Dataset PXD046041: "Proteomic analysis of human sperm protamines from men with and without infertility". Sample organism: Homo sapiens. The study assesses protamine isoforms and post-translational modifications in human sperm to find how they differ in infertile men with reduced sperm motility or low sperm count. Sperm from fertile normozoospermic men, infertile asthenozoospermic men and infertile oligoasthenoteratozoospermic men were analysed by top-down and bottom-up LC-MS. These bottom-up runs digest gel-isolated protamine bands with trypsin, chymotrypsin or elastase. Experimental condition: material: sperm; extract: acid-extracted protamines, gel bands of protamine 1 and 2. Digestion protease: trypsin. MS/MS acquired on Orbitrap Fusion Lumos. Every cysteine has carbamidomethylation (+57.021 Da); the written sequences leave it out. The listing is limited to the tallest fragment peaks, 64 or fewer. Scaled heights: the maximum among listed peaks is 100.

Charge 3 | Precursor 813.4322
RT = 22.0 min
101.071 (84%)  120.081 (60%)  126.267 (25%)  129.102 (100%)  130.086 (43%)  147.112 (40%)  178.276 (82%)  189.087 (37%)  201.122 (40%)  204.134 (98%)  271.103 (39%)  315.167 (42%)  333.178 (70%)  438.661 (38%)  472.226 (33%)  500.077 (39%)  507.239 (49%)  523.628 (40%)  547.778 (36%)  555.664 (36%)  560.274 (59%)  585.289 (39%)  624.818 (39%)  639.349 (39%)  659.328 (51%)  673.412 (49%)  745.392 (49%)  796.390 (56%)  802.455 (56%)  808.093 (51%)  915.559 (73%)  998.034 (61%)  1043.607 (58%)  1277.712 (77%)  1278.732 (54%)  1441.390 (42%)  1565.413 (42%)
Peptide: STQKDVSQSSISFQIEKLVEGK (0.99)
Theoretical neutral mass: 2437.2700 Da | Bond coverage: 12 of 21 | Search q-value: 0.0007 | Protein: Semenogelin-2 (SEMG2, Q02383) | Residues: 484-505 | Observed mass: 2437.275 Da | Residues the ladder does not order: S1-T2, Q3-D5, S7-I11, K17-V19
Matched peaks:
129.102 → y1-H2O
204.134 → y2
101.071 → immonium Q
1277.712 → y11
915.559 → y8
333.178 → y3
120.081 → immonium F
560.274 → b5
1043.607 → y9
802.455 → y7
659.328 → b6
673.412 → y6
130.086 → y1-NH3
315.167 → y3-H2O
147.112 → y1
201.122 → int(SI)
624.818 → b12²⁺
639.349 → y11²⁺
189.087 → b2
472.226 → b9-H2O²⁺